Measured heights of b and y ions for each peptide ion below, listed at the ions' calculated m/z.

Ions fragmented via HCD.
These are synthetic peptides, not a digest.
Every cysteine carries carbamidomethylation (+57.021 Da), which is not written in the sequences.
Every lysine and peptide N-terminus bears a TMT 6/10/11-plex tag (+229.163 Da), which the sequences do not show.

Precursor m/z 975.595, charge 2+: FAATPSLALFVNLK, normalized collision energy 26
376.276	20	y1
377.239	21	b1
448.276	22	b2
489.360	11	y2
519.313	34	b3
603.403	24	y3
620.361	100	b4
665.918	2	y10(2+)
702.471	12	y4
716.442	2	y11(2+)
804.445	4	b6
849.540	15	y5
917.529	13	b7
962.624	11	y6
988.567	11	b8
1033.661	13	y7
1101.651	12	b9
1146.745	4	y8
1233.777	2	y9
1248.719	8	b10
1330.830	69	y10
1347.787	11	b11
1431.877	17	y11
1461.830	5	b12
1502.914	12	y12
1573.952	10	y13
1574.914	11	b13

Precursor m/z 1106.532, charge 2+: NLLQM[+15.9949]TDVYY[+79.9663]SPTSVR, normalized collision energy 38
175.119	46	y1
274.187	11	y2
344.213	100	b1
361.219	22	y3
457.297	100	b2
462.267	4	y4
559.320	29	y5
570.381	70	b3
646.352	19	y6
698.440	49	b4
845.475	9	b5
889.382	7	y7
946.523	1	b6
1052.445	16	y8
1061.550	9	b7
1151.513	33	y9
1160.618	5	b8
1266.540	17	y10
1367.588	10	y11

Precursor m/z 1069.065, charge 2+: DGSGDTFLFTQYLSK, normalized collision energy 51
345.197	42	b1
376.276	16	y1
402.219	13	b2
463.308	13	y2
489.251	15	b3
546.272	13	b4
576.392	4	y3
661.299	100	b5
739.455	2	y4
762.347	29	b6
909.415	12	b7
1022.499	3	b8

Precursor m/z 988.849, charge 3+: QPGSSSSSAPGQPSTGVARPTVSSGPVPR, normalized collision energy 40
175.119	15	y1
272.172	29	y2
358.229	100	b1
468.293	4	y4
512.303	5	b3
525.314	8	y5
599.335	10	b4
612.346	7	y6
686.367	7	b5
690.391	5	y14(2+)
699.378	6	y7
773.399	5	b6
798.447	5	y8
832.958	13	y17(2+)
860.431	9	b7
899.495	4	y9
925.498	4	y19(2+)
947.463	14	b8
974.024	25	y20(2+)
996.547	46	y10
1009.543	10	y21(2+)
1018.500	20	b9
1053.059	7	y22(2+)
1096.575	5	y23(2+)
1140.091	6	y24(2+)
1249.128	6	b25(2+)
1255.633	5	y27(2+)
1300.633	4	b12
1304.160	54	y28(2+)

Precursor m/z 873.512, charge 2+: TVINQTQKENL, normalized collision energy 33
331.218	73	b1
430.286	97	b2
543.370	69	b3
657.413	32	b4
686.422	59	b8(2+)
732.445	33	y4
750.943	100	b9(2+)
785.472	31	b5
807.964	100	b10(2+)
860.504	22	y5
886.520	22	b6
961.552	35	y6
1014.578	16	b7
1089.610	20	y7
1203.653	58	y8
1316.737	41	y9
1415.806	20	y10